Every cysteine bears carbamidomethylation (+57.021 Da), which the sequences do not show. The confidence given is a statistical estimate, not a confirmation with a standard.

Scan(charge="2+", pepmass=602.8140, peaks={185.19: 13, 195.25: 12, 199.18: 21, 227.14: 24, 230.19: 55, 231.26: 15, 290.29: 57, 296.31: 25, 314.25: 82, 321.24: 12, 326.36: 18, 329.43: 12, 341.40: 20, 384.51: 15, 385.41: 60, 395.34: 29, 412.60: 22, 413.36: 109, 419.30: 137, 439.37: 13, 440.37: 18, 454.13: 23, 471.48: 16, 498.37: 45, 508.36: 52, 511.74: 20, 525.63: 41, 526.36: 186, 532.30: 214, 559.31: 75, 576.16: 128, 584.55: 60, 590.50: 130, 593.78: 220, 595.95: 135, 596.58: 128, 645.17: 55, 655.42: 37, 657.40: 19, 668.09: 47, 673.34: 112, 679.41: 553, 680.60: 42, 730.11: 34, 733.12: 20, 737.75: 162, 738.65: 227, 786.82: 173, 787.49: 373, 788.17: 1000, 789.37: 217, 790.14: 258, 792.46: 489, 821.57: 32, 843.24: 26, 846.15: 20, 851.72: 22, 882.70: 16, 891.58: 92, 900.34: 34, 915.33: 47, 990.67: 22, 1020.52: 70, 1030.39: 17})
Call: SPEVLFIEDR
ID confidence: 0.99
Modifications: none; Chemical formula: C54H85N13O18; Calculated mass: 1203.6136 Da; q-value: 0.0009; Measured neutral mass: 1203.613 Da
Peak assignments:
| m/z | ion |
|---|---|
| 679.41 | y5 |
| 792.46 | y6 |
| 593.78 | prec-H2O 2+ |
| 532.30 | y4 |
| 526.36 | b5 |
| 419.30 | y3 |
| 673.34 | b6 |
| 413.36 | b4 |
| 891.58 | y7 |
| 314.25 | b3 |
| 559.31 | y9 2+ |
| 1020.52 | y8 |
| 385.41 | a4 |
| 290.29 | y2 |
| 508.36 | b5-H2O |
| 498.37 | a5 |
| 680.60 | y5 iso1 |
| 655.42 | b6-H2O |
| 395.34 | b4-H2O |
| 296.31 | b3-H2O |
| 185.19 | b2 |

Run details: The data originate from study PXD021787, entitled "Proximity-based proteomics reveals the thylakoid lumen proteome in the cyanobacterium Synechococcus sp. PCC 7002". Organisms in this study: Synechococcus sp. and Picosynechococcus sp. PCC 7002. Recorded for this sample: strain: PCC 7002; material: cells; medium: A+ medium, 37 °C, continuous light; treatment: biotin-phenol 2.5 mM 30 min then H2O2 10 mM 1 min (APEX2 labelling); extract: streptavidin enrichment of biotinylated proteins, on-bead trypsin digest. Proteins were proteolysed with trypsin. Instrument of acquisition: Q Exactive HF-X. Fragment masses are of low resolution, good to about 0.5 m/z.